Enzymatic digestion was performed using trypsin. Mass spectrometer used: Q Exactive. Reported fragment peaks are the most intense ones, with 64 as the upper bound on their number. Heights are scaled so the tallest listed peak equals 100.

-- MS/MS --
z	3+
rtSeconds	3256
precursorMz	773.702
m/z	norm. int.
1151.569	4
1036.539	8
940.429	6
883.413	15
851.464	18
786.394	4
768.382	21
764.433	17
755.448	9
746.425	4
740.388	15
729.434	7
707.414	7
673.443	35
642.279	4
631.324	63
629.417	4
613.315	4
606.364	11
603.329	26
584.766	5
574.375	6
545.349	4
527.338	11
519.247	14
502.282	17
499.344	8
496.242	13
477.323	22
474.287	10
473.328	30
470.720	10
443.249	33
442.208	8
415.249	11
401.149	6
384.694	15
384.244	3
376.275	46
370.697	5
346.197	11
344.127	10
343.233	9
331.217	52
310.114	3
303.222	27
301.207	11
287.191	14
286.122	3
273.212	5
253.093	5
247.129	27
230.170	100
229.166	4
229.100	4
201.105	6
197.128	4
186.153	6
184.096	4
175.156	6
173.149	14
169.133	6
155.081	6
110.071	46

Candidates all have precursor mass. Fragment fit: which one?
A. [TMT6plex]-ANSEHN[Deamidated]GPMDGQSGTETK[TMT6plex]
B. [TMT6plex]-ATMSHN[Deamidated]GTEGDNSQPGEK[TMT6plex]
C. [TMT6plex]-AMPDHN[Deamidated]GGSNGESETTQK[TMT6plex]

[TMT6plex]-ANSEHN[Deamidated]GPMDGQSGTETK[TMT6plex], option A.

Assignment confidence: almost certain, 99%
Annotation: 110.071 is imm H | 155.081 is internal GP | 201.105 is internal PM-28 | 229.100 is internal PM | 230.170 is intact tag | 253.093 is internal HN[Deamidated] | 273.212 is a1 | 286.122 is internal GPM | 301.207 is b1 | 310.114 is internal HN[Deamidated]G | 344.127 is internal PMD | 376.275 is y1 | 384.694 is b5^2 | 401.149 is internal N[Deamidated]GPM | 415.249 is b2 | 442.208 is b6^2 | 470.720 is b7^2 | 474.287 is a3 | 477.323 is y2 | 502.282 is b3 | 519.247 is b8^2 | 584.766 is b9^2 | 603.329 is a4 | 606.364 is y3 | 613.315 is b4-18 | 631.324 is b4 | 642.279 is b10^2 | 707.414 is y4 | 740.388 is a5 | 746.425 is y5-18 | 764.433 is y5 | 768.382 is b5 | 851.464 is y6 | 883.413 is b6 | 940.429 is b7 | 1036.539 is y8 | 1151.569 is y9